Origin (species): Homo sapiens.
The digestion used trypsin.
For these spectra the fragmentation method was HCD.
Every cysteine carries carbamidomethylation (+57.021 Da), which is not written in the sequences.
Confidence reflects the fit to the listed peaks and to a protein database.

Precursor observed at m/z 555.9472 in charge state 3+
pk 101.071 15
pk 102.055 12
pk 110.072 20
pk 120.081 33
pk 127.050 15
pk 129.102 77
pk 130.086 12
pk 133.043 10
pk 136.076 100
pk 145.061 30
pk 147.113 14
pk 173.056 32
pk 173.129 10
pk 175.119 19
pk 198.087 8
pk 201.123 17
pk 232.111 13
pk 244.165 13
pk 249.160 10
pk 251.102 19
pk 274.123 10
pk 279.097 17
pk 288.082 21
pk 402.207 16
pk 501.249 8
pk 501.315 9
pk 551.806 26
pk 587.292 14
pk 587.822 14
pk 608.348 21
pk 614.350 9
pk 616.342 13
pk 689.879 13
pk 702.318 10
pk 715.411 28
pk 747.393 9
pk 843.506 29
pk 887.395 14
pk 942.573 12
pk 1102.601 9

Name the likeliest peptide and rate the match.
N[+0.9840]GDYLCVKVDRTPK (prob. 0.99)

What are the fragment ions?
[(147.113, "y1"), (244.165, "y2"), (501.315, "y4"), (616.342, "y5"), (715.411, "y6"), (843.506, "y7"), (942.573, "y8"), (1102.601, "y9"), (551.806, "y9^2+"), (608.348, "y10^2+"), (689.879, "y11^2+"), (747.393, "y12^2+"), (173.056, "b2"), (288.082, "b3"), (129.102, "y1-H2O"), (130.086, "y1-NH3"), (145.061, "a2"), (251.102, "internal DY-CO"), (274.123, "internal LC"), (279.097, "internal DY"), (133.043, "Imm-C(cam)"), (136.076, "Imm-Y")]

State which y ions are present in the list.
y1, y2, y4, y5, y6, y7, y8, y9, y10, y11 and y12.

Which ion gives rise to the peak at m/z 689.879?
It is y11^2+ at m/z 689.879: the last 11 residues (YLCVKVDRTPK), charge 2+.